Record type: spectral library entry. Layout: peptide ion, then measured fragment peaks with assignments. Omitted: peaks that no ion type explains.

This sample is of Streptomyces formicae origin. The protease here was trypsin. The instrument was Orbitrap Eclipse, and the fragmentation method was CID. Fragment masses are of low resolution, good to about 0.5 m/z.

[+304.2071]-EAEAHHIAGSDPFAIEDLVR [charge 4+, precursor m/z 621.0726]
<peaks>
274.17=6 "y2"
372.72=9 "y6^2+"
408.18=8 "y7^2+"
474.96=8 "b11^3+"
502.33=21 "y4"
530.29=9 "y9^2+"
546.92=16 "b7^2+"
556.46=64 "b13^3+"
579.98=100 "b14^3+"
631.32=41 "y5"
632.31=16 "y5 isotope"
660.89=38 "b16^3+"
699.28=21 "b17^3+"
711.83=19 "b11^2+"
744.40=31 "y6"
745.44=13 "y6 isotope"
760.32=10 "b12^2+"
770.00=22 "b19^3+"
815.48=21 "y7"
816.42=8 "y7 isotope"
834.36=17 "b13^2+"
869.89=34 "b14^2+"
</peaks>
Confidence: 0.99

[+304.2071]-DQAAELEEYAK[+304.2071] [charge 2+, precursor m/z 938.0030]
<peaks>
420.23=71 "b1"
451.25=100 "y1"
522.33=61 "y2"
548.25=35 "b2"
619.31=40 "b3"
685.42=70 "y3"
686.46=39 "y3 isotope"
690.37=48 "b4"
814.45=47 "y4"
819.41=96 "b5"
820.38=57 "b5 isotope"
1056.55=43 "y6"
1061.48=52 "b7"
1190.59=67 "b8"
1353.62=39 "b9"
1424.68=35 "b10"
1455.73=31 "y10"
</peaks>
Confidence: 0.99

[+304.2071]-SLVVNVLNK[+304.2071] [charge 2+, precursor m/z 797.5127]
<peaks>
451.30=57 "y1"
505.35=32 "b2"
565.35=83 "y2"
604.41=95 "b3"
678.43=99 "y3"
703.53=80 "b4"
777.56=31 "y4"
788.46=73 "p-H2O^2+"
817.58=37 "b5"
891.54=86 "y5"
916.58=100 "b6"
990.60=100 "y6"
1029.71=82 "b7"
1089.69=37 "y7"
1143.75=38 "b8"
1202.76=36 "y8"
</peaks>
Confidence: 0.99